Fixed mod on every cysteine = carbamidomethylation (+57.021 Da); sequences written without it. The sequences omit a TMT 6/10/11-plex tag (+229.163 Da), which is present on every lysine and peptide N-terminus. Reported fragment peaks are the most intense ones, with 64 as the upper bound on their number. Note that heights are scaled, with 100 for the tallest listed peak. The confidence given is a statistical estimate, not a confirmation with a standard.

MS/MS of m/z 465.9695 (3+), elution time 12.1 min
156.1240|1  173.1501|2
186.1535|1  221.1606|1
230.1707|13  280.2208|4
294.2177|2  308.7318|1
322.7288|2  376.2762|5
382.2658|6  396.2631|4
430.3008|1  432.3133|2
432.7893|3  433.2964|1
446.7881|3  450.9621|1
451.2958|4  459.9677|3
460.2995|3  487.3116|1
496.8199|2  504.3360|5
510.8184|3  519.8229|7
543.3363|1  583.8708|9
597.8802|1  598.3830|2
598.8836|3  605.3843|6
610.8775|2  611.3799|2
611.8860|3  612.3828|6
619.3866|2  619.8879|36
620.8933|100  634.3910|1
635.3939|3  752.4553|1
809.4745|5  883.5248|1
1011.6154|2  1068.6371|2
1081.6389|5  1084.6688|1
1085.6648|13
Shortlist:
- KGFSAAK 0.90
PTMs: only the fixed ones | Formula: C56[13C]12H113N12[15N]3O15 | Calculated mass: 1394.8854 Da | Error: +0.9 ppm | Cleavages seen: 4 of 6 | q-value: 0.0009 | Protein: HNH nuclease domain-containing protein (CHLRE_09g403900v5, A8J1M7) | Protein's organism: Chlamydomonas reinhardtii | Measured neutral mass: 1394.887 Da | Residues whose order the peaks leave open: S4-A6
Labelled peaks: tag ion at 230.1707, b_1^2 at 294.2177, b_2^2 at 322.7288, y_1 at 376.2762, b_3^2 at 396.2631, precursor-H2O^3 at 459.9677, precursor-NH3^3 at 460.2995, b_6^2 at 510.8184, y_4 at 605.3843, y_5 at 752.4553, y_6 at 809.4745

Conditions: The sample under study is from Chlamydomonas reinhardtii. The sample: material: extracellular vesicles from culture medium. Proteins were digested with trypsin. These are HCD spectra acquired on Orbitrap Fusion.